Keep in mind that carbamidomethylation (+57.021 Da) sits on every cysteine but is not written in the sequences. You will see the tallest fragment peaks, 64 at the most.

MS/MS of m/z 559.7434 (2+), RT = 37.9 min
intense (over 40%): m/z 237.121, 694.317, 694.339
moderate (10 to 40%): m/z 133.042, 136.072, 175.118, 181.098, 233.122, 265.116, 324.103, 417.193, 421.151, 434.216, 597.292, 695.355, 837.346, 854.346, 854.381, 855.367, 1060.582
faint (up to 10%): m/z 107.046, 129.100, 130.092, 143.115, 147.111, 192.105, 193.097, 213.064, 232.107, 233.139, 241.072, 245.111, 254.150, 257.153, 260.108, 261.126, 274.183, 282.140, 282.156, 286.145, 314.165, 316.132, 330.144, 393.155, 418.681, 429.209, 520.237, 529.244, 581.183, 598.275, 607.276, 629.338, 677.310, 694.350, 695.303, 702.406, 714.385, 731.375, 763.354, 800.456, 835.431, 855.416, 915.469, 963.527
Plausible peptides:
1. TYCPYCVR - 99%
Theoretical neutral mass: 1117.4685 Da | Order taken from the database: T1-Y2
Fragment ions:
| m/z | ion |
|---|---|
| 133.042 | immonium C(cam) |
| 175.118 | y1 |
| 237.121 | a2 |
| 260.108 | internal-CV |
| 265.116 | b2 |
| 274.183 | y2 |
| 324.103 | internal-YC |
| 417.193 | y3-NH3 |
| 421.151 | internal-YCP |
| 434.216 | y3 |
| 581.183 | internal-CPYC |
| 597.292 | y4 |
| 677.310 | y5-NH3 |
| 694.339 | y5 |
| 837.346 | y6-NH3 |
| 854.381 | y6 |

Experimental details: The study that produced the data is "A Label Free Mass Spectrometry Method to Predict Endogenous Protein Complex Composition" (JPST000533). Material from Arabidopsis thaliana was analysed. Protease used: trypsin.